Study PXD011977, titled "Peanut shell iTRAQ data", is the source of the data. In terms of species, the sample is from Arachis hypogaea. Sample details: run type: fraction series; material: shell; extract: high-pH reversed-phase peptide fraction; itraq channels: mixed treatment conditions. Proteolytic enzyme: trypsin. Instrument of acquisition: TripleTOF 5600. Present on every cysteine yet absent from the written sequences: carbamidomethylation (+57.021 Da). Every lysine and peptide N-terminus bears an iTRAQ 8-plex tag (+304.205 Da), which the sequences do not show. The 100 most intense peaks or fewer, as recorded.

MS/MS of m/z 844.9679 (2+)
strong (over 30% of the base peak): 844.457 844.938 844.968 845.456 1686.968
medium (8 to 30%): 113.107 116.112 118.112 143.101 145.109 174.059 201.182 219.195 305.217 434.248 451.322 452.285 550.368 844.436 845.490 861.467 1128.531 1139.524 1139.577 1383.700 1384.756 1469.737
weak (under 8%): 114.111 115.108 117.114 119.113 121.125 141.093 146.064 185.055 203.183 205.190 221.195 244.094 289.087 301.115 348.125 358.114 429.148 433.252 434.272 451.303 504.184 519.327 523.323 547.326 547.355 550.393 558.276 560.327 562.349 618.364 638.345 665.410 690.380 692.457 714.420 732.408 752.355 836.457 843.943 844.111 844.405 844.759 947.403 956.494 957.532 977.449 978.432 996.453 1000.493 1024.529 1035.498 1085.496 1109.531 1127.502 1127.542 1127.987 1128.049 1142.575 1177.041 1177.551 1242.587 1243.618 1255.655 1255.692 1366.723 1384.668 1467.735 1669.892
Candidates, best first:
  EIANEYDVK | 0.99
Mods: only the fixed ones
Elemental formula: C61[13C]14H121N17[15N]2O24
Monoisotopic mass: 1687.9242 Da
Precursor mass error: -1.8 ppm
Intensity explained: 29%
Precursor neutral mass: 1687.921 Da
Order taken from the database: I2-A3
Fragment matches:
451.322 y1
550.393 y2
665.410 y3
957.532 y5
1255.692 y8
434.248 b1
618.364 b3
732.408 b4
861.467 b5
1024.529 b6
1139.577 b7
714.420 b4-H2O
836.457 parent-NH3++
844.968 parent++
113.107 reporter
114.111 reporter
115.108 reporter
116.112 reporter
117.114 reporter
118.112 reporter
119.113 reporter